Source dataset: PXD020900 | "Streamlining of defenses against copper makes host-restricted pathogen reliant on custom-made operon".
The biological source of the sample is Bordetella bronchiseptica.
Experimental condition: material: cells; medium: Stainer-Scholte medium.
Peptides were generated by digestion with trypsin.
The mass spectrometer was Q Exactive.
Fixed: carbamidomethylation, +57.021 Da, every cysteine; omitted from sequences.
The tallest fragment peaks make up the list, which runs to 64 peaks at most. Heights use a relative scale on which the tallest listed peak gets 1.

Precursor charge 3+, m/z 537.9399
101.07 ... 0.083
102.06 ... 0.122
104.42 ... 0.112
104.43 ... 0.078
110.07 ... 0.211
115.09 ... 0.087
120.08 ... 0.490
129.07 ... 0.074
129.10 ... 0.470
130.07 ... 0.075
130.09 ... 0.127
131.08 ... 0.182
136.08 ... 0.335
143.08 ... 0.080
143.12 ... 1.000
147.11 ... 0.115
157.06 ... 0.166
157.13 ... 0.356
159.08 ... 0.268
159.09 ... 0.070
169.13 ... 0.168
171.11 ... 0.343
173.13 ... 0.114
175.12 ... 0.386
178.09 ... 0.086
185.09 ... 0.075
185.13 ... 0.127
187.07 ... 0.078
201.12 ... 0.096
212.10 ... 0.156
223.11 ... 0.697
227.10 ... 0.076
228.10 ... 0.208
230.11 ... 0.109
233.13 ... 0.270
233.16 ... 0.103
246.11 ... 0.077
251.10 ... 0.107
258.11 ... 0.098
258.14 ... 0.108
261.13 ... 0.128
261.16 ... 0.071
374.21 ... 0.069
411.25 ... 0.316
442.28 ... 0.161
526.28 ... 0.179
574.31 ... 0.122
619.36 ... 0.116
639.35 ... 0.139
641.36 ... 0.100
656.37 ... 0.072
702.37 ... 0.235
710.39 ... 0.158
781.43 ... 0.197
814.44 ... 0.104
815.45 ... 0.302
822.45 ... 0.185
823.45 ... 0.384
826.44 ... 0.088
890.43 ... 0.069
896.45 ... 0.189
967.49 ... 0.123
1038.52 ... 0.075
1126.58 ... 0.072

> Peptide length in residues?
Number of residues: 17.

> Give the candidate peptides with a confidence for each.
  GLSSAASAAN(+0.98)AAIDHVR, 0.99

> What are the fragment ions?
110.07 Imm-H; 143.12 a2; 171.11 b2; 175.12 y1; 212.10 int SAA-H2O; 228.10 int SSA-H2O; 230.11 int SAA; 246.11 int SSA; 258.11 int AAN(+0.98); 258.14 b3; 411.25 y3; 526.28 y4; 639.35 y5; 710.39 y6; 781.43 y7; 896.45 y8; 967.49 y9; 1038.52 y10

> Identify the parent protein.
Malate dehydrogenase (mdh, Q7WD94), residues 238 to 254.

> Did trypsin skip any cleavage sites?
None were missed.

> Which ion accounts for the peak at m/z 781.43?
The signal at m/z 781.43 corresponds to y7, namely the last 7 residues (AAIDHVR), charge 1+.

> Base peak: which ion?
That peak, m/z 143.12, is a2: the first 2 residues (GL), charge 1+, minus CO.